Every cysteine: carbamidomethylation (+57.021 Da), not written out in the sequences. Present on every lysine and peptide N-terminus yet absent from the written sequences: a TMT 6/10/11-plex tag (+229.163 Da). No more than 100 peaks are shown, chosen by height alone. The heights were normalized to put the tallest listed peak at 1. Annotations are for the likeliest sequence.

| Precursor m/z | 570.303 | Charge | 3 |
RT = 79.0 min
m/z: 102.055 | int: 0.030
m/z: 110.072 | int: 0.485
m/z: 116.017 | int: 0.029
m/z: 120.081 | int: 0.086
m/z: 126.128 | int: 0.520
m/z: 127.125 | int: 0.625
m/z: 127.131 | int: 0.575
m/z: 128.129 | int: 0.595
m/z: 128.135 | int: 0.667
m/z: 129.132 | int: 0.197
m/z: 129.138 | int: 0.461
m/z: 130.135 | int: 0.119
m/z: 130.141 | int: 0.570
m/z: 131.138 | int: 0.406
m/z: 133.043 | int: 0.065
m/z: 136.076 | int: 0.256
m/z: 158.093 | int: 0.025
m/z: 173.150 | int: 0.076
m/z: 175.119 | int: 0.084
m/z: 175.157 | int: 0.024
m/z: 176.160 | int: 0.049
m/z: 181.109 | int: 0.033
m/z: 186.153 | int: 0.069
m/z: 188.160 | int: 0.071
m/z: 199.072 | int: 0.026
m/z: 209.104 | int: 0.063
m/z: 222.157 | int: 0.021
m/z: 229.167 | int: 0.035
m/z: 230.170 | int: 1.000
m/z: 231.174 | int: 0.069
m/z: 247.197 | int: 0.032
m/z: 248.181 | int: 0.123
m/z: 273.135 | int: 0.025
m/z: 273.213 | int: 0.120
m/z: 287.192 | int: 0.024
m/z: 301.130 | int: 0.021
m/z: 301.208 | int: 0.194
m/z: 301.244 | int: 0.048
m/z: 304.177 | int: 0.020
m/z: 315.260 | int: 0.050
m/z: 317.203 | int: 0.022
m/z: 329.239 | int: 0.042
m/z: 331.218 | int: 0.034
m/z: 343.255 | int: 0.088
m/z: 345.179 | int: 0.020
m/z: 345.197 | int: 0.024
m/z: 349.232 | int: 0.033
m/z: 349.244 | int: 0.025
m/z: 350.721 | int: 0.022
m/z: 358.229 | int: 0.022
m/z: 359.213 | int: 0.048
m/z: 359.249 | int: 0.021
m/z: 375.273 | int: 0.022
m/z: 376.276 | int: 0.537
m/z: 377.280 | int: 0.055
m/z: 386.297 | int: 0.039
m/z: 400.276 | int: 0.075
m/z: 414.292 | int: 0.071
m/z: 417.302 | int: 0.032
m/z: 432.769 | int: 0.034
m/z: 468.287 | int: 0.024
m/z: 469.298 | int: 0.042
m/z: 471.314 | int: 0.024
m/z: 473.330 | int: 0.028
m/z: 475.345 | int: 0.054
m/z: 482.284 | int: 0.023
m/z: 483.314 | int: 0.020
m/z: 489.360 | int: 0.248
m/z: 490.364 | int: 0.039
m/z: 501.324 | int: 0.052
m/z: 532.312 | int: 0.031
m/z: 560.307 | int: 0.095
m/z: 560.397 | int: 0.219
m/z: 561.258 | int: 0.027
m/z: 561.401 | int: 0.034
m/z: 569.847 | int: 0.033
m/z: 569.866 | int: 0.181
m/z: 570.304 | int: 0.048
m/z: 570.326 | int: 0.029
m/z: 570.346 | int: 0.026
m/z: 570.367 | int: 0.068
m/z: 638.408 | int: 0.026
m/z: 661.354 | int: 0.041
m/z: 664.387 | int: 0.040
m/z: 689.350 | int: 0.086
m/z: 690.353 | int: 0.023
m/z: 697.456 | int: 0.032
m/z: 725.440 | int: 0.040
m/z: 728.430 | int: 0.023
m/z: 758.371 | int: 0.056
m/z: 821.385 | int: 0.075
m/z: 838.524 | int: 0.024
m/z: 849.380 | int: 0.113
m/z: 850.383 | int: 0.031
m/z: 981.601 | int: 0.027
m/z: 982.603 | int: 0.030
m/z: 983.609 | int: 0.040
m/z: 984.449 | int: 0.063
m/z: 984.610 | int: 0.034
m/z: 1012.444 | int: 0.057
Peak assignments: 376.276 is y1; 489.360 is y2; 560.397 is y3; 697.456 is y4; 349.232 is y4(2+); 343.255 is b1; 400.276 is b2; 560.307 is b3; 689.350 is b4; 849.380 is b5; 1012.444 is b6; 359.249 is y1-17; 315.260 is a1; 532.312 is a3; 661.354 is a4; 821.385 is a5; 984.449 is a6; 570.304 is prec(3+); 102.055 is imm E; 110.072 is imm H; 133.043 is imm C(cam); 136.076 is imm Y; 230.170 is whole tag; 126.128 is reporter; 127.125 is reporter; 127.131 is reporter; 128.129 is reporter; 128.135 is reporter; 129.132 is reporter; 129.138 is reporter; 130.135 is reporter; 130.141 is reporter; 131.138 is reporter; 231.174 is whole tag isotope; 377.280 is y1 isotope; 490.364 is y2 isotope; 561.401 is y3 isotope; 690.353 is b4 isotope; 850.383 is b5 isotope
Proposed peptide: IGCECYHALK, 99%
Chemical formula: C69[13C]8H123N17[15N]2O20S2
Theoretical neutral mass: 1707.8842 Da
Matched intensity: 76%
Bonds covered: 9 of 9
Source protein: phosphopyruvate hydratase (ENO1, R1ELY8)
Residues: 206-215
Taxon: Emiliania huxleyi
Precursor neutral mass: 1707.887 Da
Order taken from the database: none

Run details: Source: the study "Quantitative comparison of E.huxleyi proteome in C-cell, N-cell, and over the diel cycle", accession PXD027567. Material from Emiliania huxleyi was analysed. The proteins were cleaved with trypsin. The mass spectrometer used was Q Exactive HF, with HCD as the fragmentation method.